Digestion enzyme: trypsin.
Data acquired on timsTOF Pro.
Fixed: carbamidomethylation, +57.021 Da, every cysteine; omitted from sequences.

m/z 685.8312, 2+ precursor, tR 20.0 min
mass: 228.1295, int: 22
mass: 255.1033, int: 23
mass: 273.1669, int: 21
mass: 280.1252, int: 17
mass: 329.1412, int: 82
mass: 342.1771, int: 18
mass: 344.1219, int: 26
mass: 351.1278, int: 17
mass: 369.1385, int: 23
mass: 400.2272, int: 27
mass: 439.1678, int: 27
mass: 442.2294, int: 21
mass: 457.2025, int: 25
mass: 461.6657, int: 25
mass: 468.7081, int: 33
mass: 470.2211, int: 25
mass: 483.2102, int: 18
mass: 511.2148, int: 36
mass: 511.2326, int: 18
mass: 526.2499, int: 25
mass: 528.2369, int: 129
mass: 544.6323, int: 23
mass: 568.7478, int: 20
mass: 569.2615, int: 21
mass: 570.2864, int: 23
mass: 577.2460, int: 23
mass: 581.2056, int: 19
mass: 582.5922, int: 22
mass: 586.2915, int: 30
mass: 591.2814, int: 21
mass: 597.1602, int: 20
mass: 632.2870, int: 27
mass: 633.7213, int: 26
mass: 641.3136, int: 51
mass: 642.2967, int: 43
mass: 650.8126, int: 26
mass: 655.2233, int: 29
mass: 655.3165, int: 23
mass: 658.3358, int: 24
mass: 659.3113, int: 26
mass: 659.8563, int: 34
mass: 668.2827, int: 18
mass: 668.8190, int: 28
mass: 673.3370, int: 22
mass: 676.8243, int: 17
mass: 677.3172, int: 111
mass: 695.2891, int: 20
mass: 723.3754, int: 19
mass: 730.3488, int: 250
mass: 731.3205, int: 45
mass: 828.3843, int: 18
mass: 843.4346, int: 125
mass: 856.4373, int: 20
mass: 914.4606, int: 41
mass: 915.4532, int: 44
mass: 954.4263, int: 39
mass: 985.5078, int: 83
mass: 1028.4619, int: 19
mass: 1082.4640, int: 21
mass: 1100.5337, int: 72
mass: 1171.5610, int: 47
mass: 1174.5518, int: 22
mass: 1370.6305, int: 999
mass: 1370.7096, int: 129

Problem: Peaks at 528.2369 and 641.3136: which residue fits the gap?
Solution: For a gap of 113.0767, the match is leucine or isoleucine (L/I), with residue mass 113.0841.

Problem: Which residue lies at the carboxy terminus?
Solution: R, arginine.

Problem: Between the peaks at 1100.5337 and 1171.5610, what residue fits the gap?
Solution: The step is 71.0273; alanine (A) has residue mass 71.0371 and matches it.

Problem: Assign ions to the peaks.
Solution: 400.2272 [y4], 586.2915 [y6 +AD], 673.3370 [y7 +S], 730.3488 [y8 +G], 843.4346 [y9 +L], 914.4606 [y10 +A], 985.5078 [y11 +A], 1100.5337 [y12 +D], 1171.5610 [y13 +A], 457.2025 [b5], 528.2369 [b6 +A], 641.3136 [b7 +L], 1028.4619 [b12], 569.2615 [y6-NH3], 655.3165 [y7-H2O], 369.1385 [b4-NH3], 511.2148 [b6-NH3], 954.4263 [b11-NH3], 1082.4640 [b13-NH3], 676.8243 [p-H2O^2], 677.3172 [p-NH3^2]

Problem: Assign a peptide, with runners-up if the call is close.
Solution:
1. AQADAALGSADGAPR, 99%

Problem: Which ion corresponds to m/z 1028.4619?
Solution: For m/z 1028.4619, the assignment is b12: the first 12 residues (AQADAALGSADG), charge 1+.

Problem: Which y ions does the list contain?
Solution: y4, y6, y7, y8, y9, y10, y11, y12 and y13.

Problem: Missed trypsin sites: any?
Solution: Zero missed sites.